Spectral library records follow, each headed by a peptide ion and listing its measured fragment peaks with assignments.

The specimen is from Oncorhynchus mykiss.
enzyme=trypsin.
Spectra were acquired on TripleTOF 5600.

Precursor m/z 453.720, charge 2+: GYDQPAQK
203.099 : 5 | 209.106 : 7 | 214.095 : 3 | 218.145 : 3 | 219.150 : 3 |
221.093 : 24 <b2> | 226.120 : 5 | 231.093 : 3 | 244.092 : 11 | 258.150 : 15 |
275.170 : 7 <y2> | 297.160 : 15 | 298.158 : 7 | 336.122 : 12 <b3> | 346.209 : 11 <y3> |
381.840 : 13 | 399.849 : 55 | 417.804 : 9 | 417.858 : 31 | 418.542 : 9 |
425.252 : 8 <y4-H2O> | 426.245 : 10 | 443.265 : 74 <y4> | 444.232 : 10 | 444.726 : 16 |
464.226 : 10 | 553.306 : 11 | 554.289 : 8 <y5-NH3> | 563.295 : 11 | 571.318 : 13 <y5> |
573.266 : 9 | 599.295 : 7 | 659.318 : 7 | 669.338 : 11 | 670.294 : 7 |
686.348 : 100 <y6> | 702.405 : 5 | 720.365 : 10 | 732.354 : 5 | 759.374 : 3 |
760.325 : 8 <b7> | 774.354 : 3 | 778.473 : 3 | 793.346 : 35 | 793.406 : 7 |
805.430 : 3 | 885.450 : 3 | 907.422 : 3 | 1080.622 : 2 | 1176.470 : 2
Match confidence: 0.99

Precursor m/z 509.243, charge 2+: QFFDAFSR
203.119 : 3 | 217.099 : 2 <int FS-H2O> | 230.128 : 30 | 231.113 : 24 | 235.107 : 3 <int FS> |
245.126 : 7 <y2-NH3> | 248.140 : 14 <a2> | 258.125 : 14 <b2-H2O> | 259.107 : 3 <b2-NH3> | 262.152 : 13 <y2> |
263.104 : 14 <int FD> | 267.148 : 1 | 276.136 : 4 <b2> | 288.134 : 1 | 306.149 : 1 |
316.134 : 1 | 334.139 : 6 <int FDA> | 371.680 : 3 <y6^2> | 378.176 : 2 | 392.192 : 4 <y3-NH3> |
405.194 : 2 <b3-H2O> | 406.176 : 6 <b3-NH3> | 409.218 : 32 <y3> | 410.228 : 2 | 423.203 : 2 <b3> |
435.198 : 2 | 445.211 : 2 <y7^2> | 462.247 : 2 <y4-H2O> | 463.228 : 2 <y4-NH3> | 475.190 : 3 |
480.257 : 66 <y4> | 481.254 : 6 | 491.236 : 2 | 500.239 : 59 <prec-H2O^2> | 520.216 : 11 <b4-H2O> |
521.206 : 13 <b4-NH3> | 564.255 : 1 | 577.271 : 5 <y5-H2O> | 578.258 : 3 <y5-NH3> | 591.257 : 3 <b5-H2O> |
592.230 : 3 | 595.285 : 76 <y5> | 599.342 : 2 | 605.258 : 2 | 724.336 : 5 <y6-H2O> |
738.326 : 2 <b6-H2O> | 742.353 : 100 <y6> | 752.340 : 3 | 889.421 : 16 <y7>
Match confidence: 0.99

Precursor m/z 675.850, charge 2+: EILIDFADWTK
215.140 : 59 <a2> | 219.114 : 1 <int FA> | 225.124 : 5 <b2-H2O> | 227.175 : 4 <int IL> | 229.118 : 3 <int ID> |
230.151 : 2 <y2-H2O> | 235.109 : 8 <int DF-CO> | 243.135 : 31 <b2> | 248.161 : 9 <y2> | 263.104 : 7 <int DF> |
274.118 : 2 <int DW-CO> | 288.137 : 2 <int WT> | 302.113 : 2 <int DW> | 310.217 : 2 | 334.142 : 9 <int DFA> |
338.208 : 13 <b3-H2O> | 342.203 : 7 <int LID> | 356.219 : 14 <b3> | 373.150 : 2 <int ADW> | 376.185 : 2 <int IDF> |
403.159 : 1 <int DWT> | 416.228 : 1 <y3-H2O> | 417.217 : 1 <y3-NH3> | 423.294 : 3 | 434.240 : 17 <y3> |
447.224 : 2 <int IDFA> | 449.169 : 12 <int DFAD> | 451.293 : 3 <b4-H2O> | 461.275 : 1 | 469.302 : 1 <b4> |
474.204 : 2 | 475.201 : 2 | 492.227 : 2 | 520.219 : 2 <int FADW> | 531.253 : 1 <y4-H2O> |
532.222 : 2 | 544.237 : 1 | 549.264 : 16 <y4> | 562.251 : 3 | 566.319 : 2 <b5-H2O> |
589.240 : 1 | 590.218 : 1 | 602.288 : 1 <y5-H2O> | 607.249 : 4 | 620.304 : 17 <y5> |
621.255 : 1 | 635.247 : 5 | 702.312 : 1 | 718.284 : 2 | 720.340 : 2 |
736.290 : 3 | 748.333 : 3 | 749.358 : 2 <y6-H2O> | 767.370 : 32 <y6> | 831.365 : 1 |
849.387 : 2 | 861.410 : 2 | 864.388 : 7 <y7-H2O> | 865.379 : 1 <y7-NH3> | 882.399 : 100 <y7> |
962.468 : 1 | 977.475 : 2 <y8-H2O> | 995.483 : 58 <y8> | 1108.568 : 52 <y9>
Match confidence: 0.99

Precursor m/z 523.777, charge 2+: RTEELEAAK
200.139 : 4 <y2-H2O> | 213.132 : 4 | 217.088 : 6 | 218.150 : 13 <y2> | 230.108 : 4 |
231.081 : 4 | 237.137 : 4 | 283.048 : 7 | 289.187 : 23 <y3> | 375.907 : 7 |
379.685 : 5 <b6^2> | 387.196 : 9 <b3> | 407.801 : 11 | 418.225 : 5 <y4> | 425.806 : 9 |
434.193 : 5 | 469.755 : 7 | 488.232 : 9 | 499.231 : 7 | 515.257 : 16 <prec-NH3^2> |
516.240 : 43 <b4> | 599.369 : 11 | 599.410 : 5 | 600.380 : 3 | 601.330 : 7 <a5> |
612.297 : 7 <b5-NH3> | 629.324 : 29 <b5> | 630.315 : 5 | 713.340 : 14 | 730.375 : 22 <a6> |
741.351 : 7 <b6-NH3> | 757.384 : 7 | 758.361 : 100 <b6> | 759.350 : 9 | 776.373 : 6 |
801.414 : 22 | 812.381 : 11 <b7-NH3> | 829.403 : 46 <b7> | 855.412 : 5 | 872.449 : 68 <y8-H2O> |
873.428 : 5 <y8-NH3> | 883.429 : 4 <b8-NH3> | 890.418 : 4 | 891.459 : 4 | 900.445 : 72 <b8> |
901.418 : 5 | 917.445 : 4 | 918.445 : 20 | 987.491 : 4 | 1046.368 : 2 |
1149.537 : 2 | 1177.474 : 2 | 1208.440 : 2 | 1286.788 : 2 | 1400.082 : 2 |
1451.666 : 2
Match confidence: 0.99

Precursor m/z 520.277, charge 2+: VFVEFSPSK
201.123 : 4 | 215.141 : 4 | 219.152 : 27 <a2> | 226.126 : 4 | 227.176 : 10 |
229.157 : 3 | 230.118 : 3 | 230.161 : 4 | 247.144 : 21 <b2> | 258.159 : 3 |
277.123 : 7 | 281.054 : 16 | 282.056 : 28 | 282.670 : 4 | 283.176 : 3 |
294.145 : 36 | 326.968 : 7 | 327.967 : 10 | 331.201 : 21 <y3> | 342.025 : 4 |
346.216 : 4 <b3> | 374.235 : 5 | 389.711 : 8 | 416.031 : 7 | 418.238 : 9 <y4> |
473.240 : 3 | 474.223 : 4 | 484.928 : 13 | 485.261 : 9 | 490.239 : 5 |
504.103 : 3 | 561.278 : 20 | 565.295 : 20 <y5> | 592.342 : 4 | 593.327 : 3 |
609.346 : 4 | 632.340 : 4 | 633.328 : 4 | 644.380 : 7 | 674.354 : 21 |
675.366 : 3 | 676.344 : 8 | 694.337 : 32 <y6> | 710.804 : 4 | 711.326 : 4 |
724.363 : 3 | 731.398 : 6 | 732.424 : 4 | 750.400 : 16 | 762.432 : 3 |
778.401 : 4 | 779.392 : 5 | 780.378 : 2 | 793.405 : 100 <y7> | 815.512 : 8 |
839.500 : 3 | 851.448 : 4 | 853.380 : 2 | 879.487 : 3 | 926.425 : 2 |
928.446 : 2 | 940.478 : 19 <y8> | 1029.472 : 3 | 1301.511 : 4
Match confidence: 0.99